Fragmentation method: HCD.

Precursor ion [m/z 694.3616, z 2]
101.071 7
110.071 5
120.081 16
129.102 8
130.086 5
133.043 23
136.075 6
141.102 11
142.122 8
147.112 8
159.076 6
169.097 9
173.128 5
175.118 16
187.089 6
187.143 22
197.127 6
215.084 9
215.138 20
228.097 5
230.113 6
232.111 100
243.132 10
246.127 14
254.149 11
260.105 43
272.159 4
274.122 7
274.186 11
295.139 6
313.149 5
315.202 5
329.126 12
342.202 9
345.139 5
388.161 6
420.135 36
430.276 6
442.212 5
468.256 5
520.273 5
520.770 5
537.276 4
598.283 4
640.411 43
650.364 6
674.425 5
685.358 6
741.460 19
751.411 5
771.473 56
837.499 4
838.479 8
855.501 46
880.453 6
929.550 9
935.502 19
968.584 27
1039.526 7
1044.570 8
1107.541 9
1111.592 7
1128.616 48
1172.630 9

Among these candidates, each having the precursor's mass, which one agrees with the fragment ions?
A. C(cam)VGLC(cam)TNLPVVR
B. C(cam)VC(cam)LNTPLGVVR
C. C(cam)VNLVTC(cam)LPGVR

B fits best.

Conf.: very strong
Identified fragments:
- a1, 133.043
- y1, 175.118
- a2, 232.111
- int. C(cam)L-CO, 246.127
- b2, 260.105
- int. C(cam)L, 274.122
- y2, 274.186
- int. NTP-H2O, 295.139
- int. NTP, 313.149
- int. C(cam)LN, 388.161
- b3, 420.135
- y4, 430.276
- y6, 640.411
- prec-H2O 2+, 685.358
- y7, 741.460
- y8-H2O, 837.499
- y8-NH3, 838.479
- y8, 855.501
- y9, 968.584
- y10-NH3, 1111.592
- y10, 1128.616